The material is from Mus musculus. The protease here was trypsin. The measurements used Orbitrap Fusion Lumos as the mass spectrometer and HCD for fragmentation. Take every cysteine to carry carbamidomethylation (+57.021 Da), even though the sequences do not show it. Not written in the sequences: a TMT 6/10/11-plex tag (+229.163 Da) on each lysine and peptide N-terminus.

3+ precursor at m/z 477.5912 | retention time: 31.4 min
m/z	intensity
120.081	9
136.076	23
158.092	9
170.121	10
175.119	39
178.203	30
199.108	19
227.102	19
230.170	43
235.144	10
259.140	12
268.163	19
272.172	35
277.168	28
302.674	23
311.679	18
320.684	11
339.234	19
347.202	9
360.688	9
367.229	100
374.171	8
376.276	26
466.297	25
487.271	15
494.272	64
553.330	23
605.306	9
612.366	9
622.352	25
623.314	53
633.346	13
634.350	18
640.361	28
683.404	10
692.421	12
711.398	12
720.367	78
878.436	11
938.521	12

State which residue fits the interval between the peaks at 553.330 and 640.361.
The peaks are 87.031 apart, matching serine (S) with residue mass 87.032.

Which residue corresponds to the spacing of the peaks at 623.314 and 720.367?
Gap of 97.053 observed, consistent with residue mass 97.053 for proline (P).

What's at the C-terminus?
Arginine (R)

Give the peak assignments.
- y1 +R, 175.12
- y3 +AT, 347.20
- y4 +F, 494.27
- y5 +E, 623.31
- y6 +P, 720.37
- y6^2, 360.69
- y8 +SA, 878.44
- b1 +H, 367.23
- b2 +V, 466.30
- b3 +S, 553.33
- b3^2, 277.17
- b4 +S, 640.36
- b4^2, 320.68
- b5 +A, 711.40
- y1-NH3, 158.09
- y2-NH3, 259.14
- y5-H2O, 605.31
- b3-H2O^2, 268.16
- b4-H2O, 622.35
- b4-H2O^2, 311.68
- a1, 339.23
- a4, 612.37
- a5, 683.40
- internal PE-CO, 199.11
- internal PE, 227.10
- internal PEF, 374.17
- immonium F, 120.08
- tag ion, 230.17

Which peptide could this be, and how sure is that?
1. HVSSAPEFATR - 99%

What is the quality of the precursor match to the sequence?
By calculation the m/z is 477.5912, which means an error of +0.1 ppm.

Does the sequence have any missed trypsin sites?
None present.

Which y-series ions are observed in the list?
y1, y3, y4, y5, y6 and y8.

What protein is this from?
Mitochondrial nicotinamide adenine dinucleotide transporter SLC25A51 (Slc25a51, Q5HZI9), residues 112 to 122.